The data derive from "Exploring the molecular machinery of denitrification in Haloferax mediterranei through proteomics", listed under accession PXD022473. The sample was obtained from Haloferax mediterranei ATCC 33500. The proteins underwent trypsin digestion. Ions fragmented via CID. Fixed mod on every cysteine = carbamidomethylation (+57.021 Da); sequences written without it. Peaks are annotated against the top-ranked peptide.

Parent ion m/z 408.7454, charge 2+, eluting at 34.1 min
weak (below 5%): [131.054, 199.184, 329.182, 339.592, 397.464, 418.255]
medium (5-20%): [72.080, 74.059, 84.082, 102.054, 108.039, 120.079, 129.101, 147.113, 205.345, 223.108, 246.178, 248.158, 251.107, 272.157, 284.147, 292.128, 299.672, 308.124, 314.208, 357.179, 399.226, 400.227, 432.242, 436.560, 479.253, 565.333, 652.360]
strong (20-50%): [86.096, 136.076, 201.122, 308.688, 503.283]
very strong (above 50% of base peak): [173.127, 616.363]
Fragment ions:
m/z 147.113: y1
m/z 246.178: y2
m/z 432.242: y4
m/z 503.283: y5
m/z 616.363: y6
m/z 308.688: y6++
m/z 201.122: b2
m/z 314.208: b3
m/z 129.101: y1-H2O
m/z 652.360: b7-H2O
m/z 173.127: a2
m/z 400.227: prec-NH3++
m/z 357.179: internal AGEV
m/z 72.080: V immonium
m/z 84.082: K-NH3 immonium
m/z 86.096: L/I immonium
m/z 102.054: E immonium
Sequence: SLIAGEVK, probability 0.99
Mods: none; Monoisotopic mass: 815.4753 Da; Precursor error: +1.2 ppm; Explained intensity: 71%; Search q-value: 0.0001; Species: Haloferax mediterranei; Order taken from the database: S1-L2, G5-E6